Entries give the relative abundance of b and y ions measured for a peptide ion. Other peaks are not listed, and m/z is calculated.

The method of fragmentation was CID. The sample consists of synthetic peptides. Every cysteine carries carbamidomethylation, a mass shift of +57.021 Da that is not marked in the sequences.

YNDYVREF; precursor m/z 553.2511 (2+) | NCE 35
mz 166.086; i 12; ion y1+,
mz 278.114; i 39; ion b2+,
mz 295.129; i 9; ion y2+,
mz 357.184; i 3; ion y5++,
mz 393.140; i 48; ion b3+,
mz 406.190; i 12; ion b6++,
mz 414.698; i 11; ion y6++,
mz 451.230; i 53; ion y3+,
mz 470.712; i 95; ion b7++,
mz 550.298; i 2; ion y4+,
mz 655.272; i 13; ion b5+,
mz 713.362; i 44; ion y5+,
mz 811.373; i 100; ion b6+,
mz 828.389; i 89; ion y6+,
mz 940.416; i 29; ion b7+,
mz 942.432; i 8; ion y7+

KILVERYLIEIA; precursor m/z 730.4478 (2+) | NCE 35
mz 332.182; i 2; ion y3+,
mz 355.270; i 2; ion b3+,
mz 445.266; i 2; ion y4+,
mz 454.339; i 2; ion b4+,
mz 508.319; i 4; ion b8++,
mz 564.861; i 25; ion b9++,
mz 583.381; i 2; ion b5+,
mz 629.382; i 81; ion b10++,
mz 685.924; i 100; ion b11++,
mz 721.413; i 12; ion y6+,
mz 739.482; i 3; ion b6+,
mz 877.514; i 4; ion y7+,
mz 902.546; i 3; ion b7+,
mz 1006.557; i 8; ion y8+,
mz 1015.630; i 18; ion b8+,
mz 1105.625; i 6; ion y9+,
mz 1128.714; i 24; ion b9+,
mz 1218.709; i 13; ion y10+,
mz 1257.757; i 10; ion b10+,
mz 1331.793; i 7; ion y11+

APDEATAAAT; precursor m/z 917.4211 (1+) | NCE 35
mz 413.167; i 12; ion b4+,
mz 484.204; i 7; ion b5+,
mz 585.251; i 8; ion b6+,
mz 634.304; i 2; ion y7+,
mz 656.289; i 24; ion b7+,
mz 727.326; i 67; ion b8+,
mz 798.363; i 100; ion b9+,
mz 846.384; i 4; ion y9+

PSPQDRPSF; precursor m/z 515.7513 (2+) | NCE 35
mz 166.086; i 1; ion y1+,
mz 185.092; i 6; ion b2+,
mz 341.169; i 3; ion b6++,
mz 350.171; i 4; ion y3+,
mz 423.709; i 100; ion y7++,
mz 433.212; i 5; ion b8++,
mz 467.225; i 9; ion y8++,
mz 506.272; i 21; ion y4+,
mz 525.230; i 3; ion b5+,
mz 621.299; i 3; ion y5+,
mz 681.331; i 4; ion b6+,
mz 749.358; i 2; ion y6+,
mz 846.410; i 28; ion y7+,
mz 933.442; i 3; ion y8+

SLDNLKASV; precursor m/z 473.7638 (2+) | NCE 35
mz 201.123; i 30; ion b2+,
mz 205.118; i 8; ion y2+,
mz 276.155; i 4; ion y3+,
mz 316.150; i 10; ion b3+,
mz 373.706; i 2; ion y7++,
mz 404.250; i 26; ion y4+,
mz 415.224; i 6; ion b8++,
mz 430.193; i 10; ion b4+,
mz 517.334; i 11; ion y5+,
mz 543.277; i 17; ion b5+,
mz 631.377; i 19; ion y6+,
mz 671.372; i 6; ion b6+,
mz 742.409; i 12; ion b7+,
mz 746.404; i 100; ion y7+,
mz 829.441; i 23; ion b8+

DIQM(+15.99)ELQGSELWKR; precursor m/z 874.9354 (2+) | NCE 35
mz 303.214; i 20; ion y2+,
mz 357.177; i 20; ion b3+,
mz 489.293; i 40; ion y3+,
mz 504.212; i 10; ion b4+,
mz 602.377; i 50; ion y4+,
mz 633.255; i 30; ion b5+,
mz 696.851; i 30; ion y11++,
mz 731.420; i 40; ion y5+,
mz 746.339; i 30; ion b6+,
mz 760.880; i 30; ion y12++,
mz 817.422; i 100; ion y13++,
mz 818.452; i 50; ion y6+,
mz 1003.532; i 70; ion y8+,
mz 1116.616; i 70; ion y9+,
mz 1245.659; i 40; ion y10+,
mz 1392.694; i 20; ion y11+,
mz 1446.657; i 10; ion b12+

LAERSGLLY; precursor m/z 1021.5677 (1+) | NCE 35
mz 470.272; i 24; ion b4+,
mz 552.303; i 3; ion y5+,
mz 557.304; i 7; ion b5+,
mz 614.326; i 6; ion b6+,
mz 708.404; i 100; ion y6+,
mz 727.410; i 26; ion b7+,
mz 837.446; i 8; ion y7+,
mz 840.494; i 71; ion b8+,
mz 908.484; i 6; ion y8+

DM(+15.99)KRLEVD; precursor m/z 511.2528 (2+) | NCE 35
mz 233.113; i 6; ion y2+,
mz 263.070; i 5; ion b2+,
mz 330.679; i 2; ion b5++,
mz 380.222; i 9; ion y6++,
mz 391.165; i 3; ion b3+,
mz 395.200; i 6; ion b6++,
mz 444.734; i 92; ion b7++,
mz 453.739; i 100; ion y7++,
mz 475.240; i 4; ion y4+,
mz 547.266; i 2; ion b4+,
mz 631.341; i 8; ion y5+,
mz 660.350; i 3; ion b5+,
mz 759.436; i 8; ion y6+,
mz 789.392; i 9; ion b6+,
mz 888.461; i 2; ion b7+

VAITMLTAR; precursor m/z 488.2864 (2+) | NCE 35
mz 171.113; i 24; ion b2+,
mz 175.119; i 6; ion y1+,
mz 246.156; i 21; ion y2+,
mz 284.197; i 23; ion b3+,
mz 347.204; i 41; ion y3+,
mz 385.245; i 26; ion b4+,
mz 403.234; i 58; ion y7++,
mz 438.752; i 1; ion y8++,
mz 460.288; i 71; ion y4+,
mz 516.285; i 31; ion b5+,
mz 591.328; i 46; ion y5+,
mz 629.369; i 25; ion b6+,
mz 692.376; i 100; ion y6+,
mz 730.417; i 8; ion b7+,
mz 801.454; i 3; ion b8+,
mz 805.460; i 79; ion y7+,
mz 876.497; i 8; ion y8+

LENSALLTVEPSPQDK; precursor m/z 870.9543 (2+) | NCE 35
mz 357.177; i 3; ion b3+,
mz 444.209; i 1; ion b4+,
mz 487.251; i 16; ion y4+,
mz 515.246; i 7; ion b5+,
mz 574.283; i 3; ion y5+,
mz 628.330; i 13; ion b6+,
mz 671.336; i 86; ion y6+,
mz 741.414; i 20; ion b7+,
mz 749.891; i 5; ion y14++,
mz 800.378; i 100; ion y7+,
mz 814.412; i 1; ion y15++,
mz 842.462; i 10; ion b8+,
mz 899.447; i 40; ion y8+,
mz 941.530; i 19; ion b9+,
mz 1000.495; i 95; ion y9+,
mz 1070.573; i 30; ion b10+,
mz 1113.579; i 54; ion y10+,
mz 1167.626; i 1; ion b11+,
mz 1226.663; i 33; ion y11+,
mz 1254.658; i 8; ion b12+,
mz 1297.700; i 5; ion y12+,
mz 1384.732; i 3; ion y13+,
mz 1479.769; i 2; ion b14+,
mz 1498.775; i 2; ion y14+,
mz 1594.796; i 2; ion b15+